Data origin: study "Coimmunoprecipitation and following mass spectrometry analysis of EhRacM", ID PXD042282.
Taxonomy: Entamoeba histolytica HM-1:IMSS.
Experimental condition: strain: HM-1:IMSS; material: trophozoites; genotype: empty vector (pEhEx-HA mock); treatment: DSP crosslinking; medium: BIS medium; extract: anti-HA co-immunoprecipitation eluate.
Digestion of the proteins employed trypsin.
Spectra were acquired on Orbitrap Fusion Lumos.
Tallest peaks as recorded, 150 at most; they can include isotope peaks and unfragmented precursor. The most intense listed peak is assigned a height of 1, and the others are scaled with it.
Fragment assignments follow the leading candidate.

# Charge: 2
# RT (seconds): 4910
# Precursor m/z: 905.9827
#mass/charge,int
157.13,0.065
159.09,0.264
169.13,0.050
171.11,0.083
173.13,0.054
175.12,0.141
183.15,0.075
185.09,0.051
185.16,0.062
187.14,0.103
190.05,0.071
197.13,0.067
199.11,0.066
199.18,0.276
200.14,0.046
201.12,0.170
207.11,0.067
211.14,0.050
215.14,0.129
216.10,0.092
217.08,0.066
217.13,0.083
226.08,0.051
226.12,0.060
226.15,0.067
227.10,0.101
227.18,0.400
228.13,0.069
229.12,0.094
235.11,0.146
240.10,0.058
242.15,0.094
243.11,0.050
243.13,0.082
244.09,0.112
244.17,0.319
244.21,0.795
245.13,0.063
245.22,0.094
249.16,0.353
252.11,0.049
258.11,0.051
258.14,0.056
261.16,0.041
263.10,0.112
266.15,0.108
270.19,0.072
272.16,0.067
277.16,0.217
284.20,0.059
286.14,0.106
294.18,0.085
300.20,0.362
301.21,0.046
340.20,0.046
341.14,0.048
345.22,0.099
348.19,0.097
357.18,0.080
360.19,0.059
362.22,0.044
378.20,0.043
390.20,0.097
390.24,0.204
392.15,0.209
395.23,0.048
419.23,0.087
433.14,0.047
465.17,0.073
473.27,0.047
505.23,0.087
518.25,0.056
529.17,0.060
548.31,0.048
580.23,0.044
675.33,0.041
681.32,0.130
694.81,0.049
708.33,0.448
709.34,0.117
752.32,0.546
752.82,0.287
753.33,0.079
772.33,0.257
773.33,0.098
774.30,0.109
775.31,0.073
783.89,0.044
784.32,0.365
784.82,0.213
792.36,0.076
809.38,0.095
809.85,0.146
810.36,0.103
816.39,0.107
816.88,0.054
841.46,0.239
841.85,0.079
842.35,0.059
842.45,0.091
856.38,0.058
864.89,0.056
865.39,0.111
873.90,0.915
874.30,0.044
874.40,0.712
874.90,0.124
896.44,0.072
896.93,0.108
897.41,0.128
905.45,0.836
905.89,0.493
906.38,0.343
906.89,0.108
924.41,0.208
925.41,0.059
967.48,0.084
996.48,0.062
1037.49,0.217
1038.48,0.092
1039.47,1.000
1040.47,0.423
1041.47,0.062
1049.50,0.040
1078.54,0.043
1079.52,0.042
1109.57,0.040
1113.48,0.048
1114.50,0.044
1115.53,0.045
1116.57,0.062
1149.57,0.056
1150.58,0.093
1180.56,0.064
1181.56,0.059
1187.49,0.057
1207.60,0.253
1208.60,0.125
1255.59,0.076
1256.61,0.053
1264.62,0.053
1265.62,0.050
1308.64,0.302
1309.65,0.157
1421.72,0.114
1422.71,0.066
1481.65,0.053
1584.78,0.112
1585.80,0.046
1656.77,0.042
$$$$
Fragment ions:
390.20,y3
518.25,y4
681.32,y5
809.38,y6
924.41,y7
1037.49,y8
1150.58,y9
1207.60,y10
1308.64,y11
1421.72,y12
1584.78,y13
227.18,b2
390.24,b3
258.14,y2-H2O
792.36,y6-NH3
783.89,y13-H2O(2+)
199.18,a2
925.41,y7 13C
1038.48,y8 13C
1208.60,y10 13C
1309.65,y11 13C
1422.71,y12 13C
1585.80,y13 13C
Sequence: ILYLTGLLDQYQNEK
Confidence: near certain
PTMs: none | Chemical formula: C83H131N19O26 | Precursor error: -0.2 ppm | Explained intensity: 16% | Source protein: Uncharacterized protein (EHI_192280, C4M1F9) | Residues the ladder does not order: N13-K15